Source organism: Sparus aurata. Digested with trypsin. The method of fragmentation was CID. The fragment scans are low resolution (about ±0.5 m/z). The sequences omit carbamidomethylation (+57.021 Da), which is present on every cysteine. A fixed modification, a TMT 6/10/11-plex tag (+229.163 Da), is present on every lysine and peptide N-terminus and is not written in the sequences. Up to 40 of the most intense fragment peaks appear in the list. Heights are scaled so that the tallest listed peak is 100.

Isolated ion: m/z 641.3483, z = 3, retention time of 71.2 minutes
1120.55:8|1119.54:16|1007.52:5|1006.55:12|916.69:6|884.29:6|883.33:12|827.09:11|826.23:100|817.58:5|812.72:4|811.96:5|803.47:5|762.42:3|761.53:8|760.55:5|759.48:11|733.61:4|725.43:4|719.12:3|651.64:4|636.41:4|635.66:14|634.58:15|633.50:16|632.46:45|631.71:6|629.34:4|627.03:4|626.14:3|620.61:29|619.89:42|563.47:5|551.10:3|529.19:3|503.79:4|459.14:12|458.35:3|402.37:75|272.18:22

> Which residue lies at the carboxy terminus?
R (arginine).

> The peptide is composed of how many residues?
Residue count: 13.

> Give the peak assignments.
272.18	y2
458.35	y4
1006.55	y9
503.79	y9 2+
1119.54	y10
803.47	b3
402.37	b3 2+
916.69	b4
459.14	b4 2+
651.64	b8 2+
761.53	b10 2+
826.23	b11 2+
1007.52	y9 13C
1120.55	y10 13C

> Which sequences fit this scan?
1. KTDIPSSNYGEPR (99%)

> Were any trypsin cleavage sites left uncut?
The enzyme failed to cut after K1, giving a count of 1.

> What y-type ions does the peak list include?
y2, y4, y9 and y10.